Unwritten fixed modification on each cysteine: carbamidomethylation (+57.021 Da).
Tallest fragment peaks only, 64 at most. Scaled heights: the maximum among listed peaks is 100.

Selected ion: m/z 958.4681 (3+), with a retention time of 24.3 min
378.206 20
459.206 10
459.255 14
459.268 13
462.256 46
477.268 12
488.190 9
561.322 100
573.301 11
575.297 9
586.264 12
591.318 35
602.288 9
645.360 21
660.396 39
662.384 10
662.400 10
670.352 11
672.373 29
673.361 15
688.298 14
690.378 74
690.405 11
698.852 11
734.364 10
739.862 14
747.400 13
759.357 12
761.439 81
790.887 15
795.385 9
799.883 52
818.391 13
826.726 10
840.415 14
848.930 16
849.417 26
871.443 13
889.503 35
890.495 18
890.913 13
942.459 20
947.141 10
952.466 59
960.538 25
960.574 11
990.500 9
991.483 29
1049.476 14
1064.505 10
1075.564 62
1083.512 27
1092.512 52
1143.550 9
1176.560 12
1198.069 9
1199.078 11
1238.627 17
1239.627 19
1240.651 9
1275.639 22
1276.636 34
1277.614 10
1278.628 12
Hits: {"IYTVNVGNEWVN[Deamidated]SGTYDAQTVVDTVK": "90%"}
PTMs: deamidation on N12
Elemental formula: C127H193N31O45
Share of listed intensity explained: 74%
Bonds covered: 18 of 25
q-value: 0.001
Ion assignments: [(462.256, "y4"), (561.322, "y5 +V"), (660.396, "y6 +V"), (761.439, "y7 +T"), (889.503, "y8 +Q"), (960.538, "y9 +A"), (1075.564, "y10 +D"), (1238.627, "y11 +Y"), (670.352, "y12^2 +T"), (698.852, "y13^2 +G"), (799.883, "y15^2 +N[Deamidated]S"), (849.417, "y16^2 +V"), (942.459, "y17^2 +W"), (1092.512, "y20^2 +GNE"), (1199.078, "y22^2 +NV"), (378.206, "b3 +IYT"), (477.268, "b4 +V"), (591.318, "b5 +N"), (690.378, "b6 +V"), (747.400, "b7 +G"), (990.500, "b9 +NE"), (1176.560, "b10 +W"), (1275.639, "b11 +V"), (790.887, "y15-18^2"), (840.415, "y16-18^2"), (1083.512, "y20-18^2"), (459.255, "b4-18"), (573.301, "b5-18"), (672.373, "b6-18"), (673.361, "b6-17"), (662.384, "a6"), (952.466, "p-18^3"), (1239.627, "y11 M+1"), (1276.636, "b11 M+1")]

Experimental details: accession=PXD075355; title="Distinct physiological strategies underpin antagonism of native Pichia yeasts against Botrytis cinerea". Organisms in this study: Pichia kudriavzevii and Pichia kluyveri. Sample conditions: material: cells from culture; treatment: mono-culture. The digest was prepared with trypsin. Acquired on timsTOF Pro.